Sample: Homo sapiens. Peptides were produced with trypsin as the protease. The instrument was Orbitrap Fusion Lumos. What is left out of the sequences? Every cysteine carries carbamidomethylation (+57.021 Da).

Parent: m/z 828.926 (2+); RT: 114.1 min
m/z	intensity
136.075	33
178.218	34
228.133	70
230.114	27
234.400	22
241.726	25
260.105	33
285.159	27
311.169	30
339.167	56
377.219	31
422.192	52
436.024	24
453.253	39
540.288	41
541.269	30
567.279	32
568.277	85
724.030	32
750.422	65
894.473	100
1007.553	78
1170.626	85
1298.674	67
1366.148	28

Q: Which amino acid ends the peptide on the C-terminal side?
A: Lysine, symbol K.

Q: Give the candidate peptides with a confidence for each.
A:
* AGVMGAYLGSPIYMVK, probability 99%

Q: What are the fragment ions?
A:
- 136.08: immonium Y
- 228.13: b3
- 260.11: int MGA
- 377.22: y3
- 540.29: y4
- 750.42: y6
- 894.47: y8
- 1007.55: y9
- 1170.63: y10
- 1298.67: y12